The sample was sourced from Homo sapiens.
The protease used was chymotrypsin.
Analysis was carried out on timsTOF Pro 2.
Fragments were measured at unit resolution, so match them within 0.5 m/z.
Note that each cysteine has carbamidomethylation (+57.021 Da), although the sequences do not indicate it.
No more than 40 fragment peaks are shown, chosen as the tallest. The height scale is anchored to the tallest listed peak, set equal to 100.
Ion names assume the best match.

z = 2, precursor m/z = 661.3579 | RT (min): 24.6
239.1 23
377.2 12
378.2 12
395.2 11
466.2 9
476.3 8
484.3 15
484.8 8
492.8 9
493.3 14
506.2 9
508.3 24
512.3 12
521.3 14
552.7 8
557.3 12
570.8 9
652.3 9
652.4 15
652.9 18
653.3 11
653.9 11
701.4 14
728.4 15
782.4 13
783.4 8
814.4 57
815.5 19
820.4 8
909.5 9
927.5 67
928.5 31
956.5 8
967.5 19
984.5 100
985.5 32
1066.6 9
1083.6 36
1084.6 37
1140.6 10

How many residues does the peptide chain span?
Residue count: 13.

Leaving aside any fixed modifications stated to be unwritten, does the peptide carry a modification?
No modifications to list.

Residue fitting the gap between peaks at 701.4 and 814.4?
Gap of 113.0 observed, consistent with residue mass 113.1 for leucine or isoleucine (L/I).

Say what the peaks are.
[(239.1, "y_2 +GY"), (508.3, "y_5 +IGV"), (909.5, "y_9"), (701.4, "b_7"), (814.4, "b_8 +L"), (927.5, "b_9 +I"), (984.5, "b_10 +G"), (492.8, "b_10(2+)"), (1083.6, "b_11 +V"), (1140.6, "b_12 +G"), (570.8, "b_12(2+)"), (377.2, "y_4-H2O"), (552.7, "y_11-H2O(2+)"), (967.5, "b_10-NH3"), (1066.6, "b_11-NH3"), (956.5, "a_10"), (395.2, "y_4 or b_4-H2O"), (652.4, "prec-H2O(2+)"), (815.5, "b_8 M+1"), (928.5, "b_9 M+1"), (985.5, "b_10 M+1")]

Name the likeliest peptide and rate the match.
AKVNNSSLIGVGY (99%)